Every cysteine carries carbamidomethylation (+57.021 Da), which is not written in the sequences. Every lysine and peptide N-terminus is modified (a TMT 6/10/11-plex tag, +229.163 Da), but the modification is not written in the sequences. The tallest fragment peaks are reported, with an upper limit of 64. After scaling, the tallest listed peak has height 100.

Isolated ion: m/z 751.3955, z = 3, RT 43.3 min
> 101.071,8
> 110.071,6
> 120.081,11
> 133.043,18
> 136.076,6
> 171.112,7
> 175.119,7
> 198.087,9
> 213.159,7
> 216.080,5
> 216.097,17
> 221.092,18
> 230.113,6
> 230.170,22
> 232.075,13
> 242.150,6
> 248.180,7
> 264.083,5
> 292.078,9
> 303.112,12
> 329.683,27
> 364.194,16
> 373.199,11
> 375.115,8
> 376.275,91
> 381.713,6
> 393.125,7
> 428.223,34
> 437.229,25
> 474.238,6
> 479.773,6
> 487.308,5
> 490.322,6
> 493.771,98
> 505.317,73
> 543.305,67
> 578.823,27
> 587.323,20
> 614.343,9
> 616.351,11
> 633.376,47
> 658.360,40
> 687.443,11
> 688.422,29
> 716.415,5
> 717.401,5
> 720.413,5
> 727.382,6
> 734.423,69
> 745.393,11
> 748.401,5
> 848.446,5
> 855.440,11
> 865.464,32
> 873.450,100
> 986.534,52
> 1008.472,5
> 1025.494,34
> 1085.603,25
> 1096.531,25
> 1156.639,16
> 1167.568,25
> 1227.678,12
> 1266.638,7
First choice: DELASQIVAACMTQEK - very high
PTMs: only the fixed ones; Chemical formula: C89[13C]8H164N22[15N]2O32S2; Mass error: +2.3 ppm; Explained intensity: 66%; Cleavages seen: 14 of 15; Stretches of unproven order: D1-E2
Assigned peaks:
Q immonium: 101.071
C(cam) immonium: 133.043
int VA: 171.112
int SQ-H2O: 198.087
int IV: 213.159
int SQ: 216.097
int TQ: 230.113
whole tag: 230.170
int AC: 232.075
int QI: 242.150
int CM-CO: 264.083
int CM: 292.078
int AAC: 303.112
int CMT-H2O: 375.115
y1: 376.275
int CMT: 393.125
b2: 474.238
y2-H2O: 487.308
y2: 505.317
b3: 587.323
y3-NH3: 616.351
y3: 633.376
b4: 658.360
y4-H2O: 716.415
y4-NH3: 717.401
b5-H2O: 727.382
y4: 734.423
b5: 745.393
b6-H2O: 855.440
y5: 865.464
b6: 873.450
b7: 986.534
y6-NH3: 1008.472
y6: 1025.494
b8: 1085.603
y7: 1096.531
b9: 1156.639
y8: 1167.568
b10: 1227.678
y9: 1266.638

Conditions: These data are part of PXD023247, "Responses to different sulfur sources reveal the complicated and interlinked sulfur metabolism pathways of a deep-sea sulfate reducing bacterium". Organism: Oceanidesulfovibrio marinus. Sample details: run type: fraction series; strain: CS1; material: cells. Proteolysis: trypsin. The peptide ions were fragmented by HCD; the mass spectrometer was Q Exactive Plus.